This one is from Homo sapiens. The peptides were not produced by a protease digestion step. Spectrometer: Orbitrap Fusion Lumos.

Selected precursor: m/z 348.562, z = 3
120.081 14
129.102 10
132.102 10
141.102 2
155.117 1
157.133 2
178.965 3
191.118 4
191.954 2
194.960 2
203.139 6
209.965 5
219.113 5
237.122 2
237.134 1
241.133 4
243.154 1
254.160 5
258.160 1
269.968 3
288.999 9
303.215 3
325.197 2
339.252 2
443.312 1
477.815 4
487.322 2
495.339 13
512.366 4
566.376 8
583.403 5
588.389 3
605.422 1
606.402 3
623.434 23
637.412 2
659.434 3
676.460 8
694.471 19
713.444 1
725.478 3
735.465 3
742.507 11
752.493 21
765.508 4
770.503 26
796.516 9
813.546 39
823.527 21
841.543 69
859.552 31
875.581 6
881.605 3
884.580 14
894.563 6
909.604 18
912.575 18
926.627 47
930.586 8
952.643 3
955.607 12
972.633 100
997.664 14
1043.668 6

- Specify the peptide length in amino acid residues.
  Peptide length = 9 residues.

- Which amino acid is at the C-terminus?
  Leucine or isoleucine, symbol L/I.

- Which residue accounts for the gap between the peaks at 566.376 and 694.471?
  The difference is 128.095, which corresponds to lysine (K), residue mass 128.095.

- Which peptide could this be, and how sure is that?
  APRIKKFAI - secure, 99%

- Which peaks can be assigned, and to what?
  132.102: y1 +I; 203.139: y2 +A; 606.402: y5 +KKF; 875.581: y7 +RI; 972.633: y8 +P; 325.197: b3 +APR; 566.376: b5 +IK; 694.471: b6 +K; 841.543: b7 +F; 912.575: b8 +A; 955.607: y8-NH3; 676.460: b6-H2O; 823.527: b7-H2O; 894.563: b8-H2O; 141.102: a2; 813.546: a7; 884.580: a8; 1043.668: parent; 191.118: internal-FA-CO; 219.113: internal-FA; 254.160: internal-PR; 495.339: internal-PRIK; 623.434: internal-PRIKK; 770.503: internal-PRIKKF; 120.081: immonium F

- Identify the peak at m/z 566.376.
  Identity of m/z 566.376: b5 - the first 5 residues (APRIK), charge 1+.

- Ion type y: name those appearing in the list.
  y1, y2, y5, y7 and y8.

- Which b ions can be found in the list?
  b3, b5, b6, b7 and b8.